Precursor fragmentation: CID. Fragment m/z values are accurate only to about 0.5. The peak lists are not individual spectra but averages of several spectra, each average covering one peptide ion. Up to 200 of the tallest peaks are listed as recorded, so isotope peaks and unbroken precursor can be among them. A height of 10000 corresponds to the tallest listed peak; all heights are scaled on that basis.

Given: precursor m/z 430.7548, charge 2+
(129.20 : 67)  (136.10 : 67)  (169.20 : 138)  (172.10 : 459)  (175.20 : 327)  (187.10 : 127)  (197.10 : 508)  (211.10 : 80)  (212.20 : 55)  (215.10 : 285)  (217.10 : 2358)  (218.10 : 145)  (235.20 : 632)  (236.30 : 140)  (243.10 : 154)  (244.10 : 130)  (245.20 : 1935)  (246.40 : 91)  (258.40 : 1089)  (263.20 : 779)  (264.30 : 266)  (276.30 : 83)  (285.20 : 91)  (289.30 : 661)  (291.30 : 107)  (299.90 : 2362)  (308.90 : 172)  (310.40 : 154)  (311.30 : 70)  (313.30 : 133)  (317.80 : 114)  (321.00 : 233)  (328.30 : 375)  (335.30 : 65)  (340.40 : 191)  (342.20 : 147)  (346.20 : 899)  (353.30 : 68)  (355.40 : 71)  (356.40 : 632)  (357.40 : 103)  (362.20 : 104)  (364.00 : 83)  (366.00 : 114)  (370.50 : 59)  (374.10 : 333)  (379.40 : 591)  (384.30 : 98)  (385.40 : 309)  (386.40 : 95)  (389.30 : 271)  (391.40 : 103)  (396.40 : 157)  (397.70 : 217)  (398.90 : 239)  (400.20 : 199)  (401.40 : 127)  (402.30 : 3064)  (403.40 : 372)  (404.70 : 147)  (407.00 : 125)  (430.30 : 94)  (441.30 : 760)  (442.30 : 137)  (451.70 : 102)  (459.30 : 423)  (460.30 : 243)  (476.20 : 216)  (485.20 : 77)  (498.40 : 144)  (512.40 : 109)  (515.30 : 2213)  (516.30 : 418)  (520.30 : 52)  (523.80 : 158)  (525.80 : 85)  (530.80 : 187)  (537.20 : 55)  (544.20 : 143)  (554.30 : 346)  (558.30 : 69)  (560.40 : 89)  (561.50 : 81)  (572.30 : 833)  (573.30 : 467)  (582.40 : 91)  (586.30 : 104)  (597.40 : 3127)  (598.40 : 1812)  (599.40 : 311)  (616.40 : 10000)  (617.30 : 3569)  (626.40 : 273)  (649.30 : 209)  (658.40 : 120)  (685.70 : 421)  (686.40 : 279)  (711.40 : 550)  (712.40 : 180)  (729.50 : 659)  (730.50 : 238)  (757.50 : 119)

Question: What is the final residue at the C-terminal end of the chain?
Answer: Arginine, symbol R.

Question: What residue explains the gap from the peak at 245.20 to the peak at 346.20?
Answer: The distance between the peaks is 101.00, which fits the residue mass of threonine (T), 101.05.

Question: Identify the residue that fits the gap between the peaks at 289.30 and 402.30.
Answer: The distance between the peaks is 113.00, which fits the residue mass of leucine or isoleucine (L/I), 113.08.

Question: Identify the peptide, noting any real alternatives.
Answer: MLTLLNR - 0.99

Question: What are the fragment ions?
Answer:
- 175.20: y1
- 289.30: y2
- 402.30: y3
- 515.30: y4
- 258.40: y4++
- 616.40: y5
- 729.50: y6
- 245.20: b2
- 346.20: b3
- 459.30: b4
- 572.30: b5
- 686.40: b6
- 299.90: y5-H2O++
- 711.40: y6-H2O
- 328.30: b3-H2O
- 441.30: b4-H2O
- 554.30: b5-H2O
- 217.10: a2
- 403.40: y3 isotope
- 442.30: b4-H2O isotope
- 516.30: y4 isotope
- 617.30: y5 isotope
- 712.40: y6-H2O isotope
- 730.50: y6 isotope

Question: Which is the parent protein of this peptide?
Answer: Pyrimidine-specific ribonucleoside hydrolase RihA (rihA, P41409), residues 52 to 58.